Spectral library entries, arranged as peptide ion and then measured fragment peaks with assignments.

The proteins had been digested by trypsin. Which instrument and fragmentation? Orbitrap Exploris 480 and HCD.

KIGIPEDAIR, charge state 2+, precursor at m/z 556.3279
[101.107]=6.7 "a1"
[102.055]=13.6 "immonium E"
[104.053]=74.7
[110.071]=5.7
[113.071]=5.4
[120.080]=7.3
[129.102]=79.8
[130.086]=5.1
[136.075]=13.1
[147.076]=8.0
[147.112]=13.0
[157.060]=6.0
[157.133]=8.7
[170.063]=5.5
[171.113]=7.0
[172.115]=15.7
[175.071]=7.3
[175.118]=13.7 "y1"
[188.073]=25.8
[197.164]=13.5
[214.191]=5.9 "a2"
[215.139]=7.0
[217.136]=92.1
[228.134]=12.1
[233.095]=71.7
[244.164]=18.7
[245.131]=37.7
[261.090]=96.0
[262.156]=5.7
[286.103]=14.0
[296.123]=9.2
[304.115]=10.9
[310.176]=17.6
[314.134]=10.4
[338.183]=8.5
[359.238]=8.7 "y3"
[374.175]=8.5
[384.296]=17.7 "a4"
[412.290]=11.9 "b4"
[451.266]=8.5
[477.194]=6.6
[492.264]=28.8
[526.250]=9.5
[547.815]=8.3 "precursor-NH3^2+"
[577.309]=7.4
[581.338]=7.7
[605.293]=6.6
[623.302]=79.6
[640.302]=5.9
[645.370]=6.3
[694.424]=14.1
[697.325]=19.1
[700.361]=100.0 "y6"
[720.321]=5.2
[737.344]=50.0
[754.346]=95.3
[765.340]=7.5
[807.509]=6.7
[850.428]=60.1
[867.431]=82.8
[870.465]=76.9 "y8"
[961.463]=6.7
[979.472]=27.4
[983.550]=28.2 "y9"
Match probability: 99%

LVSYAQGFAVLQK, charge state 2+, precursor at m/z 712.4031
[104.053]=8.6
[120.081]=36.1 "immonium F"
[129.102]=17.5 "y1-H2O"
[130.086]=7.4 "y1-NH3"
[136.075]=45.8 "immonium Y"
[147.112]=19.7 "y1"
[171.112]=7.2 "int(AV)"
[175.119]=17.7
[185.164]=88.1 "a2"
[200.139]=13.0
[207.112]=13.5
[213.159]=46.8 "b2"
[223.107]=34.8 "int(SY-CO)"
[226.155]=7.7
[228.134]=10.4
[235.107]=14.4
[242.149]=7.0 "int(LQ)"
[244.165]=72.6
[251.102]=26.5 "int(SY)"
[258.143]=8.7 "y2-NH3"
[275.171]=9.8 "y2"
[282.180]=14.2 "b3-H2O"
[300.192]=16.9 "b3"
[304.114]=6.9
[322.139]=10.6 "int(SYA)"
[338.208]=15.8
[375.204]=10.6 "int(GFAV)"
[388.255]=21.9 "y3"
[431.719]=9.5
[433.198]=10.2
[448.295]=30.1
[451.180]=11.5
[487.323]=9.4 "y4"
[505.808]=29.9
[536.272]=8.0
[548.809]=7.9
[558.362]=11.6 "y5"
[577.321]=7.1
[587.286]=8.1
[636.340]=7.2
[652.389]=10.7
[662.367]=7.2
[669.418]=7.4
[695.336]=8.5
[702.903]=8.9
[703.398]=13.9 "precursor-H2O^2+"
[703.891]=36.9 "precursor-NH3^2+"
[705.430]=8.1 "y6"
[762.450]=48.8 "y7"
[817.936]=9.0
[862.429]=100.0
[867.466]=7.0
[873.482]=18.0 "y8-NH3"
[890.508]=28.1 "y8"
[959.554]=12.9
[961.546]=47.2 "y9"
[975.514]=14.2
[1060.458]=16.0
[1090.541]=14.3
[1124.607]=17.5 "y10"
[1173.548]=8.3
[1191.588]=13.8
[1211.638]=67.7 "y11"
[1278.625]=7.5
Match probability: 99%

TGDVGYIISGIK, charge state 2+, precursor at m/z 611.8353
[104.053]=3.5
[120.081]=9.7
[129.102]=24.8 "y1-H2O"
[130.086]=6.0 "y1-NH3"
[131.081]=13.0 "a2"
[136.075]=23.8 "immonium Y"
[143.081]=4.7
[147.113]=14.1 "y1"
[159.076]=28.4 "b2"
[185.164]=10.0
[187.107]=16.6 "int(DV-CO)"
[187.142]=4.6
[199.180]=3.7
[200.103]=21.4
[202.120]=5.2
[213.159]=4.8
[215.102]=3.5 "int(DV)"
[244.164]=11.3
[249.124]=4.1
[256.093]=5.2 "b3-H2O"
[271.176]=12.5
[274.103]=100.0 "b3"
[277.118]=3.9
[283.143]=7.1
[299.171]=4.6
[311.137]=4.3
[315.667]=4.9
[317.218]=7.0 "y3"
[334.176]=5.2 "int(GYI)"
[345.176]=17.0 "a4"
[373.171]=5.2 "b4"
[404.250]=18.9 "y4"
[412.181]=3.8 "b5-H2O"
[462.290]=10.5
[462.791]=19.7
[498.742]=3.4
[517.334]=15.9 "y5"
[591.312]=4.4
[614.306]=3.7
[630.324]=8.4
[630.423]=16.7 "y6"
[631.439]=5.6
[701.338]=3.8
[702.342]=5.0
[730.380]=5.8
[736.367]=4.2
[767.911]=5.3
[793.482]=19.8 "y7"
[815.432]=3.5
[843.467]=4.5
[850.502]=96.5 "y8"
[883.429]=5.5
[914.505]=8.7
[922.572]=5.2
[923.574]=19.3
[924.576]=36.7
[928.411]=4.7
[946.465]=3.9
[949.571]=20.2 "y9"
[996.480]=3.9
[1012.470]=10.2
[1064.600]=13.6 "y10"
[1091.478]=5.3
[1121.617]=8.7 "y11"
Match probability: 99%